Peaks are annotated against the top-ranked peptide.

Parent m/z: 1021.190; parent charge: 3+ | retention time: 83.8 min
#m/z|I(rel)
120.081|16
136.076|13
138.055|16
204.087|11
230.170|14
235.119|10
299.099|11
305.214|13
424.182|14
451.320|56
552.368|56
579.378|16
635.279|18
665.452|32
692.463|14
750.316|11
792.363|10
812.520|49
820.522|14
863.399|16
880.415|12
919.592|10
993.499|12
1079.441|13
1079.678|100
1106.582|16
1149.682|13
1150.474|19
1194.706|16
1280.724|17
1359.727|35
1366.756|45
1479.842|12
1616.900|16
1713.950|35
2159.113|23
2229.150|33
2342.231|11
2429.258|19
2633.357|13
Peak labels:
451.320 y1 +K[+304.2071]
552.368 y2 +T
665.452 y3 +I
812.520 y4 +F
1079.678 y7 +PGI
1194.706 y8 +D
1366.756 y10 +GD
1479.842 y11 +I
1616.900 y12 +H
1713.950 y13 +P
2229.150 y19
2342.231 y20 +I
2429.258 y21 +S
2633.357 y23 +GF
299.099 b4-NH3
235.119 int(PH)
635.279 int(PHIGDD)
120.081 Imm-F
305.214 whole tag
Proposed sequence: GNSGLGFSIAGGTDNPHIGDDPGIFITK[+304.2071]
Estimated confidence: confident, 99%
Could also be: n/a
Modified residues: a TMTpro tag on K28; Formula: C129[13C]7H210N34[15N]2O44; Explained intensity: 64%; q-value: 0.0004; Source protein: Disks large homolog 2 (Dlg2, Q63622); Residues: 104-131; Taxon: Rattus norvegicus; Order not shown by the fragments: G1-L5, G6-F7, A10-N15, G19-D20, P22-I24

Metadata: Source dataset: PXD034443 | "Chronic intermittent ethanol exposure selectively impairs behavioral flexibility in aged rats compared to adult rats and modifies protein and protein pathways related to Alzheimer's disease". Organism: Rattus norvegicus. The sample was digested using trypsin. Data were collected on Q Exactive HF.